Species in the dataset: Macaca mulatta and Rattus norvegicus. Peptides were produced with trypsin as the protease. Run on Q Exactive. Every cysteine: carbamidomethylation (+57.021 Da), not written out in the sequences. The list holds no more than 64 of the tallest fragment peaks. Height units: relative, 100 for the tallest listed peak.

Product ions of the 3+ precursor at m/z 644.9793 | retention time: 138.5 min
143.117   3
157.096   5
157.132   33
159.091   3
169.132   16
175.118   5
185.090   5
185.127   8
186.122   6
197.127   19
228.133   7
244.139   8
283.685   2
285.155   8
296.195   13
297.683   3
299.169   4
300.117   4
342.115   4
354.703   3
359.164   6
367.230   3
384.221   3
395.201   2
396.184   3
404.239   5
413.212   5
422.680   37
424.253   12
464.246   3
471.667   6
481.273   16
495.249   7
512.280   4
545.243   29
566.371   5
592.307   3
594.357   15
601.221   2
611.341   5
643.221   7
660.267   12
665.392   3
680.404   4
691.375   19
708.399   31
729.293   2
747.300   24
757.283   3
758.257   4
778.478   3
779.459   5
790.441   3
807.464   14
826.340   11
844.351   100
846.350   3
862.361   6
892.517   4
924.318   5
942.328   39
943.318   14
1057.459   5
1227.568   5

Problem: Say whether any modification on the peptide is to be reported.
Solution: Yes. Reportable: phosphorylation on S16.

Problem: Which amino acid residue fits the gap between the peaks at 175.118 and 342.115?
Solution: Measured gap 166.997 versus residue mass 166.998: a match to serine (S) with phosphorylation.

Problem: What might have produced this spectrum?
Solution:
#1 AIPVVQGLNVPSDWDS[+79.9663]R: 99%

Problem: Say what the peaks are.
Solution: PS-CO internal = 157.096, a2 = 157.132, Imm-W = 159.091, PV-CO internal = 169.132, y1 = 175.118, PS internal = 185.090, b2 = 185.127, PV internal = 197.127, VQ internal = 228.133, y2-H3PO4 = 244.139, VQG internal = 285.155, PVV internal = 296.195, QGL internal = 299.169, PSD internal = 300.117, y2 = 342.115, y3-H3PO4 = 359.164, VVQG internal = 384.221, QGLN internal = 413.212, y7-H3PO4^2 = 422.680, PVVQ internal = 424.253, y7^2 = 471.667, PVVQG internal = 481.273, y4-H3PO4 = 545.243, PVVQGL internal = 594.357, PSDWD internal = 601.221, y4 = 643.221, y5-H3PO4 = 660.267, b7 = 665.392, y6-H3PO4 = 747.300, b8 = 778.478, y7-H3PO4 = 844.351, b9 = 892.517, y7-H2O = 924.318, y7 = 942.328, y9-H3PO4 = 1057.459, y11-H3PO4 = 1227.568

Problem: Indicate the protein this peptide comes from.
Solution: Osteopontin isoform a (SPP1, F7F5M6, Macaca mulatta), residues 204 to 220.

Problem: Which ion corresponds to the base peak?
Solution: The annotation at m/z 844.351 is y7-H3PO4, which stands for the last 7 residues (PSDWDSR), charge 1+ after loss of phosphoric acid.